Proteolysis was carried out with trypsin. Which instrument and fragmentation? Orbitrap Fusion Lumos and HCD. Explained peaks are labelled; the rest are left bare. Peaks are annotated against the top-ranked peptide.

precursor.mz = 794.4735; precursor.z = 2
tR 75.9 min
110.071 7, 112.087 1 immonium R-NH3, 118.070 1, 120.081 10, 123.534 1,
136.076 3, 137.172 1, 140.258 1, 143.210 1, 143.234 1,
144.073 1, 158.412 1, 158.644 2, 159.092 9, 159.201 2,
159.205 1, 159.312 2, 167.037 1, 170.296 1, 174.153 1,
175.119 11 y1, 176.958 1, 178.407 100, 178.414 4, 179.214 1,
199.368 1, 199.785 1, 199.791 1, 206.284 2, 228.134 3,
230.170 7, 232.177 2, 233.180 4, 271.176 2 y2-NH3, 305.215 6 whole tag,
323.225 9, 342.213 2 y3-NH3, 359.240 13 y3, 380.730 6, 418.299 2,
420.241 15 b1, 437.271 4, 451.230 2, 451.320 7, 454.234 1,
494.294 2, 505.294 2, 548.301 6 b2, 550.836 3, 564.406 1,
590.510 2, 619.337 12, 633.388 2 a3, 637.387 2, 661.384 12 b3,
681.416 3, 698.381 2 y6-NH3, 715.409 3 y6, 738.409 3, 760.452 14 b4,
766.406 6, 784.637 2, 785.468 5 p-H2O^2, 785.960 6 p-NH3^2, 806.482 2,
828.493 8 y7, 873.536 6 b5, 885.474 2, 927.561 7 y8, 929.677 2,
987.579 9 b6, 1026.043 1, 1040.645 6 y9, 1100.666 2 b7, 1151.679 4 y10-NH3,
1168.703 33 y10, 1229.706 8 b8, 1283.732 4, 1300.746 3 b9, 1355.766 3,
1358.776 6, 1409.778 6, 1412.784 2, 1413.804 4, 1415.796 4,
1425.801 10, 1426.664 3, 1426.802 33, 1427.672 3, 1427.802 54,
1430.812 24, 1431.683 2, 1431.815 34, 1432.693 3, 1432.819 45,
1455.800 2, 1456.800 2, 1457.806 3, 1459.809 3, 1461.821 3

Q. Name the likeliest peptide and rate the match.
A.
#1 [TMTpro]-DQLVLNIEALR, confident

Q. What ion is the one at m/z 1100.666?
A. Peak m/z 1100.666 -> b7: the first 7 residues (DQLVLNI), charge 1+.

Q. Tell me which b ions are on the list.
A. b1, b2, b3, b4, b5, b6, b7, b8 and b9.